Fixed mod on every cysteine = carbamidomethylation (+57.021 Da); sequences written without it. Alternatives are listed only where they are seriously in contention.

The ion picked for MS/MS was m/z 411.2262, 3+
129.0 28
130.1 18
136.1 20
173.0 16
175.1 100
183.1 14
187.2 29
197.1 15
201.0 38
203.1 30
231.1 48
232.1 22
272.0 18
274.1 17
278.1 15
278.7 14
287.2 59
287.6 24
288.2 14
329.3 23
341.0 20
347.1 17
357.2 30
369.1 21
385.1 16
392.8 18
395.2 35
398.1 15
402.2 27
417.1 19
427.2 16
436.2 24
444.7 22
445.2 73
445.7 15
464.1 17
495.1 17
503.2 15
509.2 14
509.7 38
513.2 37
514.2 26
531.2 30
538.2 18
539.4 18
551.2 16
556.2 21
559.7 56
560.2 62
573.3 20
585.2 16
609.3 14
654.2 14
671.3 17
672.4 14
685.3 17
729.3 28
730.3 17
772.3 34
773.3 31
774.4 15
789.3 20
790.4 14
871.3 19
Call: SLDSGLDKALGR
How sure: 0.90
Elemental formula: C51H90N16O19
Calculated mass: 1230.6568 Da
Bond coverage: 4 of 11
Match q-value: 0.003
Order not shown by the fragments: S1-L2, D3-G5, D7-G11
Peak assignments: y1 = 175.1, y7 = 772.3, b2 = 201.0, b6^2 = 287.2, b2-H2O = 183.1, b4-H2O = 385.1, a2 or y3^2 = 173.0, b6 or y11^2 = 573.3

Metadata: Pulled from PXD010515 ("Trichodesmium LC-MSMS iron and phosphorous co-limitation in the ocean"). Origin (species): Trichodesmium erythraeum IMS101. Recorded for this sample: strain: IMS101. Digestion: trypsin. Measurements were performed with Orbitrap Fusion as the instrument. MS2 resolution: low (0.5 m/z tolerance).